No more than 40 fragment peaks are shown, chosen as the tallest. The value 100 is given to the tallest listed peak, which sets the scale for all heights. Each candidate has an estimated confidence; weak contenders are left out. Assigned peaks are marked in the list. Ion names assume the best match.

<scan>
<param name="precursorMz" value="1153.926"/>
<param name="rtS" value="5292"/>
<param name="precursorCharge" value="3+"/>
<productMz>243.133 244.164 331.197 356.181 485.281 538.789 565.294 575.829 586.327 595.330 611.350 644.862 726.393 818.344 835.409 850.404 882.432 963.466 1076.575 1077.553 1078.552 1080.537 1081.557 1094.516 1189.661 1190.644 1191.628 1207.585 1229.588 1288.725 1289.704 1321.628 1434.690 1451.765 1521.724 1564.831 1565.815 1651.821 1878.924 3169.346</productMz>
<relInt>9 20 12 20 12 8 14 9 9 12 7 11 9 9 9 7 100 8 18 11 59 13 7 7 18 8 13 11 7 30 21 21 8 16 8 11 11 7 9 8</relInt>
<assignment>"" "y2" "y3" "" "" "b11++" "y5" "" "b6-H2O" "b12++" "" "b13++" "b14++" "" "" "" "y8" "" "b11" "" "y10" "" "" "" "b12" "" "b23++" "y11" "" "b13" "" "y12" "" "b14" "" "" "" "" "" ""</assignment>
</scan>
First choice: KGIFTGSSGLQIVYLSGTESLNEPVPGYSFSPK - strong
Explained intensity: 63%
Measured neutral mass: 3458.756 Da
Residues the ladder does not order: K1-Q11, L15-L21, P24-V25, P26-Y28, S29-F30, P32-K33

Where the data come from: The sample under study is from Homo sapiens. The sample: strain: HEK293; material: cell lysate; extract: GFP-Trap affinity pull-down. The enzyme used for digestion was trypsin. Measured on Q Exactive HF-X (HCD).